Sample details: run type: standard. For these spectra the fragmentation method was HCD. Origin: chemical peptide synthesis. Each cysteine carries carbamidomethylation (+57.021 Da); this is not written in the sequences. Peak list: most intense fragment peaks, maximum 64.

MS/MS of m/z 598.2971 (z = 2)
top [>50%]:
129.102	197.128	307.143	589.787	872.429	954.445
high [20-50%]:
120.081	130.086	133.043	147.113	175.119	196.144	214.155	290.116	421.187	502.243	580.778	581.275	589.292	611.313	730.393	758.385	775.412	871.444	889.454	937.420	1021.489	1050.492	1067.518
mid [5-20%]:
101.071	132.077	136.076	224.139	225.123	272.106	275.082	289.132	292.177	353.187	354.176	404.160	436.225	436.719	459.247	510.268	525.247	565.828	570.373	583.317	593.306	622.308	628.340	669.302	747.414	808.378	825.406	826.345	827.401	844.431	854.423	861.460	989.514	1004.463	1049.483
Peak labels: 147.113 (y1), 307.143 (y2), 421.187 (y3), 669.302 (y5), 825.406 (y6), 954.445 (y7), 1067.518 (y8), 628.340 (b5), 775.412 (b6), 889.454 (b7), 1049.483 (b8), 525.247 (b8^2), 129.102 (y1-18), 130.086 (y1-17), 289.132 (y2-18), 290.116 (y2-17), 404.160 (y3-17), 808.378 (y6-17), 937.420 (y7-17), 1050.492 (y8-17), 224.139 (b2-18), 225.123 (b2-17), 353.187 (b3-18), 510.268 (b4-17), 611.313 (b5-17), 758.385 (b6-17), 871.444 (b7-18), 872.429 (b7-17), 436.225 (b7-18^2), 436.719 (b7-17^2), 101.071 (a1), 214.155 (a2), 747.414 (a6), 861.460 (a7), 1021.489 (a8), 589.292 (p-18^2), 589.787 (p-17^2), 275.082 (int NC), 120.081 (imm. F), 133.043 (imm. C(cam))
Assignment: QLERTFNCK
Estimated confidence: 0.99
Other contenders: none in contention
PTMs: only the fixed ones
Intensity explained: 73%
Cleavages seen: 8 of 8
Residues the ladder does not order: none